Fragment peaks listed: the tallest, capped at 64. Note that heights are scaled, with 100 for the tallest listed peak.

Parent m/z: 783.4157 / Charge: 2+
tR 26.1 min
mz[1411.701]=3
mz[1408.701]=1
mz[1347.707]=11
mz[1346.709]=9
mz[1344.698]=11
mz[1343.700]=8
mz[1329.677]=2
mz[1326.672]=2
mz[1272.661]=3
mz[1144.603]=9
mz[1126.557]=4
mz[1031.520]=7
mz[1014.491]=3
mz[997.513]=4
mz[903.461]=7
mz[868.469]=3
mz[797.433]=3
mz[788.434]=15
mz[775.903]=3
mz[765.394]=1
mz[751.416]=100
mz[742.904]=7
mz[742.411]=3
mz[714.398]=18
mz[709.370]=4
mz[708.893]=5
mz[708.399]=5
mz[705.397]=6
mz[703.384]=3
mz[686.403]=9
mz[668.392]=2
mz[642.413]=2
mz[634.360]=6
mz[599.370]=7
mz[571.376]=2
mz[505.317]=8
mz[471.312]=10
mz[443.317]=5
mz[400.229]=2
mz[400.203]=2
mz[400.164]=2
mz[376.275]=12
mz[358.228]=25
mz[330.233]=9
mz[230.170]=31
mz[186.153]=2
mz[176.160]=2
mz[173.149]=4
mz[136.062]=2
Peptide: [TMT6plex]-QIQDM[Oxidation]AEEK[TMT6plex] (very strong)
Modifications: a TMT 6/10/11-plex tag on the N-terminus, oxidation on M5 and a TMT 6/10/11-plex tag on K9 | Monoisotopic mass: 1564.8173 Da | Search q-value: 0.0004 | Measured neutral mass: 1564.817 Da | Order taken from the database: none
Fragment assignments: 376.275: y1 +K[TMT6plex]; 505.317: y2 +E; 634.360: y3 +E; 705.397: y4 +A; 358.228: b1 +[TMT6plex]-Q; 471.312: b2 +I; 599.370: b3 +Q; 714.398: b4 +D; 788.434: y5-CH4SO; 903.461: y6-CH4SO; 1031.520: y7-CH4SO; 1144.603: y8-CH4SO; 797.433: b5-CH4SO; 868.469: b6-CH4SO; 997.513: b7-CH4SO; 1126.557: b8-CH4SO; 330.233: a1; 443.317: a2; 571.376: a3; 686.403: a4; 751.416: precursor-CH4SO++; 230.170: intact tag

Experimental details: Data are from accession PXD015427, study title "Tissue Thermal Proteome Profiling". The sample is from Rattus norvegicus. The peptides result from digestion with trypsin. Precursors were fragmented using HCD; instrument: Q Exactive.